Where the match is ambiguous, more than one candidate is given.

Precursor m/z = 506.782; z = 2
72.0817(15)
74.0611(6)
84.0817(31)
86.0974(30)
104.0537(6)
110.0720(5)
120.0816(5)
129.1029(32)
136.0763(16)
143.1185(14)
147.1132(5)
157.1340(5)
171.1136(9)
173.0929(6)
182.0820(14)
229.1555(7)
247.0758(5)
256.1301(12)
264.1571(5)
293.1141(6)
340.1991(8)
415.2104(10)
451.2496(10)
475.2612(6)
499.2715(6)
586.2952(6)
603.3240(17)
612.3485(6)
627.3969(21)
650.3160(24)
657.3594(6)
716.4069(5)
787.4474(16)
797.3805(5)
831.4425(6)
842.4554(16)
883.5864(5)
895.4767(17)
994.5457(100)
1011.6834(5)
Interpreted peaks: 72.0817 -> imm V | 86.0974 -> imm L/I | 475.2612 -> y4 | 586.2952 -> y5-NH3 | 603.3240 -> y5 | 716.4069 -> y6 | 787.4474 -> y7 | 895.4767 -> b8
Match: QPALQRNSV
Est. probability: 99%
Also possible: none
Elemental formula: C42H73N15O14 | Theoretical neutral mass: 1011.5461 Da | Intensity explained: 21% | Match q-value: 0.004 | Source protein: Myocyte-specific enhancer factor 2D (MEF2D, Q14814) | Protein positions: 183-191 | Observed mass: 1011.549 Da

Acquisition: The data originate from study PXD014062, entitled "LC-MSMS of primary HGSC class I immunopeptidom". Species sampled: Homo sapiens. Tumor homogenized in CHAPS lysis buffer; MHC class I peptides immunoprecipitated with W6/32 antibody beads, dried; nano-LC C18 56-min gradient on Q Exactive HF, data-dependent top-20 MS/MS. Experimental condition: material: ovarian tumor tissue; clinical group: high-grade serous ovarian carcinoma; extract: MHC class I immunoprecipitated peptides (W6/32). The samples were not digested with a protease. Instrument for these spectra: Q Exactive HF.